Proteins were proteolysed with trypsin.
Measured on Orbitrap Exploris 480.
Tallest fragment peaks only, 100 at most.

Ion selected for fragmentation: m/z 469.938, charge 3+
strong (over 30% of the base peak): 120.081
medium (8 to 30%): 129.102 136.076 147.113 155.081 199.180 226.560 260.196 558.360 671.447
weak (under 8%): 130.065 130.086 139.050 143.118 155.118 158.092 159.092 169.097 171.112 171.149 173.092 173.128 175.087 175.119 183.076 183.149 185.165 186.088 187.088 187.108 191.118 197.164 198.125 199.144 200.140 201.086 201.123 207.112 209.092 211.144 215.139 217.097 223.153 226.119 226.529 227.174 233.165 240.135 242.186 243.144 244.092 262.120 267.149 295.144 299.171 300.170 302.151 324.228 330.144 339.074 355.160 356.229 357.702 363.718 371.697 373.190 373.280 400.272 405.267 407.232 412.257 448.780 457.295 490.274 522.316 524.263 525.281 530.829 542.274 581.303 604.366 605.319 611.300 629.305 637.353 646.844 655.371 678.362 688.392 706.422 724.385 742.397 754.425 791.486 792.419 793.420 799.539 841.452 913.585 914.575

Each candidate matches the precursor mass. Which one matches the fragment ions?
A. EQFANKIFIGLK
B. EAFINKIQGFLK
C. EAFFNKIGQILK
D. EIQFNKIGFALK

Best fit: C
Matched b and y ion counts: 2 for A, 5 for B, 12 for C and 2 for D.

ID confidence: very high
Identified fragments: 120.081 = imm(F), 129.102 = y1-18, 558.360 = y5, 147.113 = y1, 260.196 = y2, 671.447 = y6, 199.180 = IL-28 internal, 130.086 = y1-17, 267.149 = FF-28 internal, 173.092 = a2, 530.829 = y9(2+), 299.171 = IGQ internal, 183.076 = b2-18, 186.088 = GQ internal, 457.295 = y8(2+), 227.174 = IL internal, 243.144 = NK internal, 799.539 = y7, 373.280 = y3, 913.585 = y8, 262.120 = FN internal, 143.118 = IG-28 internal, 522.316 = y9-17(2+), 201.086 = b2, 604.366 = y10(2+), 295.144 = FF internal, 400.272 = y7(2+), 448.780 = y8-17(2+), 158.092 = GQ-28 internal, 242.186 = y2-18, 171.112 = IG internal, 330.144 = b3-18, 412.257 = IGQI internal, 356.229 = NKI internal